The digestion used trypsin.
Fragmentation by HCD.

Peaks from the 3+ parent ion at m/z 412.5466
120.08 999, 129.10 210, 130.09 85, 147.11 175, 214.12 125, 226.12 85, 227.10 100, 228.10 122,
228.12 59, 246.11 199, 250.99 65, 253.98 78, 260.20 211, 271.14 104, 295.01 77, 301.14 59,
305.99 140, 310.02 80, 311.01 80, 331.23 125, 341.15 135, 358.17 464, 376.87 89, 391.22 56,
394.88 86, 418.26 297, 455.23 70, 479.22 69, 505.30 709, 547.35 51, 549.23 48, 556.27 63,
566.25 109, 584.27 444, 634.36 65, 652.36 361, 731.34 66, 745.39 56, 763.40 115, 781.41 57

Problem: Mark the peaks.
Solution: 147.11 is y1 +K | 260.20 is y2 +L | 331.23 is y3 +A | 418.26 is y4 +S | 505.30 is y5 +S | 652.36 is y6 +F | 781.41 is y7 +E | 358.17 is b4 | 455.23 is b5 +P | 228.12 is b5^2 | 584.27 is b6 +E | 731.34 is b7 +F | 129.10 is y1-18 | 130.09 is y1-17 | 634.36 is y6-18 | 763.40 is y7-18 | 226.12 is b2-18 | 227.10 is b2-17 | 341.15 is b4-17 | 566.25 is b6-18 | 556.27 is a6 | 228.10 is SSA-18 internal | 246.11 is SSA internal | 120.08 is F immonium

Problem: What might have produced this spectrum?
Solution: DKGGPEFSSALK (confidence 0.99)

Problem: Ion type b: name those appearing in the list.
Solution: b4, b5, b6 and b7.

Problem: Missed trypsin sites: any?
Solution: The chain stayed uncut after K2, which makes 1.

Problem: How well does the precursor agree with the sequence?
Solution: The m/z calculates to 412.5471, so the error is -1.1 ppm.